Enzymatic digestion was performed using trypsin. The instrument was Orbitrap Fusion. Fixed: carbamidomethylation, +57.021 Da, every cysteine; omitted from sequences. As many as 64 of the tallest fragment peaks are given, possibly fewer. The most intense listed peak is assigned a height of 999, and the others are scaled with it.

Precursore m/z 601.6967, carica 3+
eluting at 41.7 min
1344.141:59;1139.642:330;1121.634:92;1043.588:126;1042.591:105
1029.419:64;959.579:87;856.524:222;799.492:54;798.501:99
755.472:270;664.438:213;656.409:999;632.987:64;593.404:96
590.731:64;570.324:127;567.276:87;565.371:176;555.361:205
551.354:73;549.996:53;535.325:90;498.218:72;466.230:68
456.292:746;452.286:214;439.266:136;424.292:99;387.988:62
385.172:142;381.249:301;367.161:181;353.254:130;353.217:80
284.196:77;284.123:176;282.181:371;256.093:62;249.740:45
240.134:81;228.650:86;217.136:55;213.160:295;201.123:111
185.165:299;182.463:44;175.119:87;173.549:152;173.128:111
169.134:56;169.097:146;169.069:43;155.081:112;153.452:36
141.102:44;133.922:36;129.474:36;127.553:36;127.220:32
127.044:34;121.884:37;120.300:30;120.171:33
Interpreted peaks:
ion	m/z
y1	175.119
y4	456.292
y4 2+	228.650
y5	555.361
y6	656.409
y7	755.472
y8	856.524
y10	1042.591
y11	1139.642
y11 2+	570.324
b2	213.160
b3	284.196
b4	381.249
b5	452.286
b6	565.371
b7	664.438
y4-NH3	439.266
y11-H2O	1121.634
a2	185.165
a4	353.254
a5	424.292
internal-AP-CO	141.102
internal-PG	155.081
internal-AP	169.097
internal-TV-CO	173.128
internal-TV	201.123
internal-APA	240.134
internal-PAL	282.181
internal-PGE	284.123
internal-APAL	353.217
internal-PGET	385.172
internal-PALVPG	535.325
y10 isotope	1043.588
Putative peptide: IVAPALVPGETVTVPALR
Estimated confidence: confident, 99%
Alternatives: none in contention
Modifications: none
Theoretical neutral mass: 1802.0666 Da
Mass error: +0.9 ppm
Share of listed intensity explained: 78%
Backbone bonds with an ion: 13 of 17
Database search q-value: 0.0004
Precursor neutral mass: 1802.068 Da
Order not fixed by the main ion series: I1-V2, G9-E10, P15-L17